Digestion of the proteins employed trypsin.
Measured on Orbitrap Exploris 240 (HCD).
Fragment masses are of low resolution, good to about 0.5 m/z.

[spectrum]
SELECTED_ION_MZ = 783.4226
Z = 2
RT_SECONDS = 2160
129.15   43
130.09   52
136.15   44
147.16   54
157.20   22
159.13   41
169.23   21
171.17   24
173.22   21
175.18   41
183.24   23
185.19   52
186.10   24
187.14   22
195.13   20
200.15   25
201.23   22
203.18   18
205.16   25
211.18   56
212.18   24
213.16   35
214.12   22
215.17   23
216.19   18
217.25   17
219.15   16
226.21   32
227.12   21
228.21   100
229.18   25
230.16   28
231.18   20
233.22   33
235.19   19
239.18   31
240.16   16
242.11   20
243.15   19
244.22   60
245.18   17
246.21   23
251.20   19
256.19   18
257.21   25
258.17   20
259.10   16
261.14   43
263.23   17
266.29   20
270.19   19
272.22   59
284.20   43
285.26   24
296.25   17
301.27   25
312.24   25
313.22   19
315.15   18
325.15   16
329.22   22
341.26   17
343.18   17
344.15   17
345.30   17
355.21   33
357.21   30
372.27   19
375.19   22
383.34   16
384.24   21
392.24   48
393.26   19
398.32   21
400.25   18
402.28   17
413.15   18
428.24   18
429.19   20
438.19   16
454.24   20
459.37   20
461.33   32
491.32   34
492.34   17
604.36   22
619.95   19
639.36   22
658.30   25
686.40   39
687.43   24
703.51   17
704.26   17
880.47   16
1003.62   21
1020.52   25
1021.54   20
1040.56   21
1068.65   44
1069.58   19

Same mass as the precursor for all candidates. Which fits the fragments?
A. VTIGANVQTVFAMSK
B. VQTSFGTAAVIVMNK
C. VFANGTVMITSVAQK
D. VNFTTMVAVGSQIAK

Choice B, VQTSFGTAAVIVMNK. Matching b and y ions: 3 for A, 10 for B, 1 for C and 5 for D.

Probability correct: 0.99
Peaks accounted for: 147.16 (y1 +K); 261.14 (y2 +N); 392.24 (y3 +M); 491.32 (y4 +V); 604.36 (y5 +I); 703.51 (y6 +V); 1003.62 (y10); 228.21 (b2 +VQ); 329.22 (b3 +T); 129.15 (y1-H2O); 375.19 (y3-NH3); 211.18 (b2-NH3); 312.24 (b3-NH3); 398.32 (b4-H2O); 200.15 (a2); 301.27 (a3)